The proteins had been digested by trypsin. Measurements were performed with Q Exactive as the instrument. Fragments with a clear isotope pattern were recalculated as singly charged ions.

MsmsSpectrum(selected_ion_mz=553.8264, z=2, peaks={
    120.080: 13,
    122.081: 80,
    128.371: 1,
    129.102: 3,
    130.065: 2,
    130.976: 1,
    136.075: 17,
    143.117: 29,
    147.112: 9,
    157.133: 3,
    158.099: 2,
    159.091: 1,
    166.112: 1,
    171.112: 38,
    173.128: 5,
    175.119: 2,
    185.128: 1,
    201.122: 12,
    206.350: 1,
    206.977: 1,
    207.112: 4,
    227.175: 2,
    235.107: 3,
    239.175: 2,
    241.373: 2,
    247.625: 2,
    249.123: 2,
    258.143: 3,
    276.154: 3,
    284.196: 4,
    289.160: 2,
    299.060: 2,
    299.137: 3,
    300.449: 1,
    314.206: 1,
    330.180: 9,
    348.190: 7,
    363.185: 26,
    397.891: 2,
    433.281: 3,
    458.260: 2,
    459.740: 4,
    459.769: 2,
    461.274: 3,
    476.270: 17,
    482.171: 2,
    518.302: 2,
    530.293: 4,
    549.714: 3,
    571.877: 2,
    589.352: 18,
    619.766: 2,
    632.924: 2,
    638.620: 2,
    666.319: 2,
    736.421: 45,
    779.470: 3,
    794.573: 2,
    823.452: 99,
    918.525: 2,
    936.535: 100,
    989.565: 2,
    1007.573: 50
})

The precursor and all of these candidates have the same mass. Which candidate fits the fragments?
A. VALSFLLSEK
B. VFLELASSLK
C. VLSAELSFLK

Answer: A

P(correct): 0.99
Peak identities: immonium F at 120.080, y(1)-H2O at 129.102, a(2) at 143.117, y(1) at 147.112, internal AL-CO at 157.133, b(2) at 171.112, internal LS-CO at 173.128, internal AL at 185.128, internal LS at 201.122, internal SF-CO at 207.112, internal LL at 227.175, internal SF at 235.107, y(2)-H2O at 258.143, y(2) at 276.154, b(3) at 284.196, internal LLS at 314.206, internal LSF-H2O at 330.180, internal LSF at 348.190, y(3) at 363.185, y(4)-H2O at 458.260, y(8)-H2O^2 at 459.769, internal LSFL at 461.274, y(4) at 476.270, y(5) at 589.352, y(6) at 736.421, y(7) at 823.452, y(8)-H2O at 918.525, y(8) at 936.535, y(9)-H2O at 989.565, y(9) at 1007.573